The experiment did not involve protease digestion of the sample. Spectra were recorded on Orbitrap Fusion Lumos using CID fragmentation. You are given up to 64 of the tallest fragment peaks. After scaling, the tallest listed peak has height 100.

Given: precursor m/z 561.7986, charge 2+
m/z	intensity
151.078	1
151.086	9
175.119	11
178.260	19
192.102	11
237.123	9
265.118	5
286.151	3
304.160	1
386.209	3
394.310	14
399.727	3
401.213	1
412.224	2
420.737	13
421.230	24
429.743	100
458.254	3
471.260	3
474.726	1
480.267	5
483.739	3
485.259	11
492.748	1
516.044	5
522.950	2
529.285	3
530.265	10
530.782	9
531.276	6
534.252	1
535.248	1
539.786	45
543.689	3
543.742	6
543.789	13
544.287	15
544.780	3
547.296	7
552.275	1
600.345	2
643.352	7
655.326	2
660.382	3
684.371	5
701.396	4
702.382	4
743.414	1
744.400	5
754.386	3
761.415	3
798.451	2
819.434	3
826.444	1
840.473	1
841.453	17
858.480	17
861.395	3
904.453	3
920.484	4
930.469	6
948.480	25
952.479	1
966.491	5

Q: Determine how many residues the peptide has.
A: Length: 9 residues.

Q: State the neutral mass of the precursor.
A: Multiplying (m/z − 1.00728) by 2 gives a neutral mass of 1121.583 Da.

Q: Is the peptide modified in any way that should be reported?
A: No modifications to list.

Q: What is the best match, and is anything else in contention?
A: YTPTISRER, 99%

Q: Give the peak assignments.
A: 429.74 = y7^2 | 948.48 = b8 | 421.23 = y7-NH3^2 | 858.48 = y7 | 841.45 = y7-NH3 | 420.74 = y7-H2O^2 | 175.12 = y1 | 530.27 = y4-NH3 | 237.12 = a2 | 643.35 = y5-NH3 | 547.30 = y4 | 930.47 = b8-H2O | 265.12 = b2 | 684.37 = internal PTISRE | 744.40 = y6-NH3 | 480.27 = y8^2 | 920.48 = a8 | 660.38 = y5 | 471.26 = y8-H2O^2 | 819.43 = b7 | 529.29 = y4-H2O | 761.42 = y6 | 286.15 = y2-H2O | 401.21 = b7-H2O^2 | 304.16 = y2 | 743.41 = y6-H2O | 840.47 = y7-H2O

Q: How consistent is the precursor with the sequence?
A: The deviation from the calculated m/z of 561.7987 is -0.2 ppm.

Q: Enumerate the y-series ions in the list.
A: y1, y2, y4, y5, y6, y7 and y8.

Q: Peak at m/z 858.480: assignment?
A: The m/z 858.480 peak is y7, meaning the last 7 residues (PTISRER), charge 1+.